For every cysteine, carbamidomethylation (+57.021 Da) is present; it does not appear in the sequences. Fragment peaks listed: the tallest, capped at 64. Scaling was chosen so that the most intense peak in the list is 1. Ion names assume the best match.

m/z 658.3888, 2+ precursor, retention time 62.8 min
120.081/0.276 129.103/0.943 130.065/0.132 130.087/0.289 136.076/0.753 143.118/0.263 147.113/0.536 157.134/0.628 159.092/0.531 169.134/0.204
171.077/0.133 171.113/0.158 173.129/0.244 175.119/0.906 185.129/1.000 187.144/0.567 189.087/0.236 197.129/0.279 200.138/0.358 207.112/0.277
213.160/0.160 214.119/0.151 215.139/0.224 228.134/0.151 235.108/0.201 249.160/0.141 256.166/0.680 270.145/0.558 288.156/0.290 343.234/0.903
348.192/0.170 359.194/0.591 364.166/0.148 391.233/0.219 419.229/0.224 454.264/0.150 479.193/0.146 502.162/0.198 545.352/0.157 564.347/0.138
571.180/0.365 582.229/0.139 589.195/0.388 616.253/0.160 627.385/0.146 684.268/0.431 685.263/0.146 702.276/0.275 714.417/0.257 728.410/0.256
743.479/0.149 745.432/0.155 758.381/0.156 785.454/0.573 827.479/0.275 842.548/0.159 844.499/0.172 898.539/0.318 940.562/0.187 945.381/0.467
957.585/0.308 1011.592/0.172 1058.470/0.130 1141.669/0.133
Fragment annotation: y_1 +R = 175.119 | y_4 +TLR = 545.352 | y_6 +AE = 745.432 | y_7 +V = 844.499 | y_8 +L = 957.585 | y_10^2 +VA = 564.347 | b_2 +ST = 189.087 | b_3 +V = 288.156 | b_4 +A = 359.194 | b_11 = 1141.669 | y_6-17 = 728.410 | y_7-17 = 827.479 | y_8-17 = 940.562 | y_9-17 = 1011.592 | b_2-18 = 171.077 | b_3-18 = 270.145 | b_5-18 = 454.264
Best hit: STVALVAETLRR (firm)
Precursor mass error: +0.8 ppm
Share of listed intensity explained: 24%

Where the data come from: Proteins were proteolysed with trypsin. Fragmentation by HCD; spectra measured on Q Exactive.